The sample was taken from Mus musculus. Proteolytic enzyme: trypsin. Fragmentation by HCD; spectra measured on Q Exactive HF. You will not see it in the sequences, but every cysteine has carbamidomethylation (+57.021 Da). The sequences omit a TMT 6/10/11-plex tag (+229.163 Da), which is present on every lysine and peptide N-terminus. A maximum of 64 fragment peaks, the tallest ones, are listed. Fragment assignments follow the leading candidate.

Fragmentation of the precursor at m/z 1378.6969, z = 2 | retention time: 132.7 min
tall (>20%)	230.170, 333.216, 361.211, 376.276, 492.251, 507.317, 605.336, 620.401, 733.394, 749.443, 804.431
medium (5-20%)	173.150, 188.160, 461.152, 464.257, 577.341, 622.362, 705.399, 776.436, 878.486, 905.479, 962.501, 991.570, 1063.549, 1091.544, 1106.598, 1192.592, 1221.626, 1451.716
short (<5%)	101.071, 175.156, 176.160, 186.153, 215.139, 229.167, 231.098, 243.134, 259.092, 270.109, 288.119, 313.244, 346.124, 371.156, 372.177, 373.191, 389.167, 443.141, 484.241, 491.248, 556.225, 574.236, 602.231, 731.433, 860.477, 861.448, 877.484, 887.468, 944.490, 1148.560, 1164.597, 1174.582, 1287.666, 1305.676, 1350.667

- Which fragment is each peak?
  - tag ion, 230.170
- b2, 492.251
- b4, 733.394
- b1, 361.211
- b3, 605.336
- y1, 376.276
- y2, 507.317
- b5, 804.431
- y3, 620.401
- a1, 333.216
- y4, 749.443
- a2, 464.257
- a3, 577.341
- b6, 905.479
- b8, 1091.544
- y6, 991.570
- y5, 878.486
- a4, 705.399
- b9, 1192.592
- y7, 1106.598
- b7, 962.501
- TEDD internal, 461.152
- a5, 776.436
- y10, 1451.716
- a8, 1063.549
- y8, 1221.626
- a6, 877.484
- b9-H2O, 1174.582
- TGE internal, 288.119
- ET internal, 231.098
- y4-H2O, 731.433
- b10, 1305.676
- IEE internal, 372.177
- y9, 1350.667
- b10-H2O, 1287.666
- y5-H2O, 860.477
- b6-H2O, 887.468
- TGE-H2O internal, 270.109
- TI internal, 215.139
- EE internal, 259.092
- b7-H2O, 944.490
- TED internal, 346.124
- TGET internal, 389.167
- IE internal, 243.134
- MLQ internal, 373.191
- immonium Q, 101.071
- a9, 1164.597

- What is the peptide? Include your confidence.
  MMLQATGETITEDDIEELMK, confident, 99%

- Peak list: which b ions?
  b1, b2, b3, b4, b5, b6, b7, b8, b9 and b10.

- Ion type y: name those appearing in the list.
  y1, y2, y3, y4, y5, y6, y7, y8, y9 and y10.

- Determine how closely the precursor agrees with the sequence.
  Computed m/z 1378.6941, giving +2.1 ppm error.

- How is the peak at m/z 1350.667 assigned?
  It is y9 at m/z 1350.667: the last 9 residues (EDDIEELMK), charge 1+.